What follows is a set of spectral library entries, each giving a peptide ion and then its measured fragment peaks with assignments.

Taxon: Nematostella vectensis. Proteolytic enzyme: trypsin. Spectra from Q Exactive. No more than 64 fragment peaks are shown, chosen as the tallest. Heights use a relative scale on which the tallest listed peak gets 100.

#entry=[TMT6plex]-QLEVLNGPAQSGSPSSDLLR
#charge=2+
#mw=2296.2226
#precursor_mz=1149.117
peak_mz	I	ion
110.07	72
111.07	10
112.09	7	immonium R-NH3
133.04	15
136.08	29
140.05	10
158.09	8	y1-NH3
175.12	66	y1
175.16	6
176.16	17
183.15	5
188.16	11
230.17	98	tag ion
247.20	6
330.23	28	a1
349.24	12
358.23	78	b1
376.27	8
377.24	41
387.15	7	PSSD internal
401.29	57	y3
443.32	11	a2
448.31	11
471.31	36	b2
476.31	47
485.33	6
513.32	15
533.30	7
572.36	15	a3
600.35	100	b3
626.40	9
671.43	11	a4
686.44	11
699.42	66	b4
787.43	19	y7
812.51	32	b5
847.42	16
926.55	27	b6
931.48	9	y9
962.45	10
983.57	15	b7
1018.52	11	y10
1068.58	18
1068.77	11
1140.61	23	parent-NH3++
1173.54	5
1174.54	17
1314.67	10	y13
1371.68	21	y14
1485.72	19	y15
1598.81	13	y16
1599.81	30
1697.88	6	y17
1698.87	16
1827.92	12
1874.06	30
1941.00	13
1974.08	75
2140.11	6
2141.10	19
2198.17	8
2251.16	6
2263.19	6
2281.20	60
Probability correct: 99%

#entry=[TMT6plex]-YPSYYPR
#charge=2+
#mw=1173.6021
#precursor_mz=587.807
peak_mz	I	ion
101.07	5
110.07	49
112.09	12	immonium R-NH3
115.09	8
116.07	3
120.08	4
133.04	3
136.08	68	immonium Y
140.08	10
157.11	3	y1-H2O
158.09	12	y1-NH3
158.14	2
174.13	3
175.12	31	y1
176.16	17
185.09	5	PS internal
188.16	13
212.14	6
223.15	2
229.17	3
230.17	100	tag ion
246.16	3
255.14	41	y2-NH3
272.17	15	y2
328.16	2
330.14	7	PSY-H2O internal
344.19	3
348.15	14	PSY internal
362.18	2
365.24	25	a1
376.27	6
393.23	37	b1
418.21	7	y3-NH3
433.30	16
435.23	4	y3
447.23	4
483.22	10
511.22	4	PSYY internal
558.34	2
559.30	4	b3-H2O
570.35	7
577.32	16	b3
578.80	3	parent-H2O++
598.29	2	y4
685.33	6	y5
712.39	15	a4
722.37	4	b4-H2O
724.43	3
740.38	29	b4
764.37	3	y6-H2O
766.38	3
782.38	54	y6
875.45	10	a5
903.44	13	b5
929.44	3
933.52	4
945.44	10
983.45	2
999.45	6
1000.48	10
1016.48	23
1017.48	58
1062.56	7
1163.64	5
Probability correct: 99%